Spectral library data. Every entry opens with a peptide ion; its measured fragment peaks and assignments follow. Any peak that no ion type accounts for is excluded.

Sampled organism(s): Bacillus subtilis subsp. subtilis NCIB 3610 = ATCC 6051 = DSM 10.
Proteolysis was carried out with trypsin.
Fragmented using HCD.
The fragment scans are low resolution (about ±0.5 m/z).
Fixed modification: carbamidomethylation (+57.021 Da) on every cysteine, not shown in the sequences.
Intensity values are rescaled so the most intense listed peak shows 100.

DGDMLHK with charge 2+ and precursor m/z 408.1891
264.81 / 26 "y4 2+"
266.20 / 44 "y2-H2O"
270.11 / 9 "b3-H2O"
284.20 / 73 "y2"
288.17 / 60 "b3"
322.26 / 30 "y5 2+"
350.82 / 100 "y6 2+"
379.22 / 9 "y3-H2O"
397.27 / 48 "y3"
398.17 / 7 "y3 isotope"
399.47 / 57 "parent-H2O 2+"
401.06 / 4 "b4-H2O"
419.06 / 9 "b4"
528.20 / 66 "y4"
529.16 / 14 "y4 isotope"
625.18 / 9 "y5-H2O"
643.26 / 54 "y5"
644.28 / 10 "y5 isotope"
669.23 / 10 "b6"
682.22 / 6 "y6-H2O"
700.24 / 36 "y6"
701.20 / 6 "y6 isotope"
Assignment confidence: 0.99

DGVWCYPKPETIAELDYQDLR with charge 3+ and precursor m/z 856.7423
244.02 / 47 "a3"
272.17 / 39 "b3"
288.19 / 100 "y2"
403.26 / 16 "y3"
458.19 / 30 "b4"
531.29 / 27 "y4"
618.27 / 15 "b5 or y10 2+"
694.20 / 71 "y5"
782.35 / 15 "y13 2+"
809.34 / 82 "y6"
810.26 / 41 "y6 isotope"
922.39 / 46 "y7"
976.49 / 28 "y16 2+"
1051.52 / 54 "y8"
1052.42 / 27 "y8 isotope"
1056.18 / 15 "y17 2+"
1122.50 / 61 "y9"
1123.49 / 34 "y9 isotope"
Assignment confidence: 0.99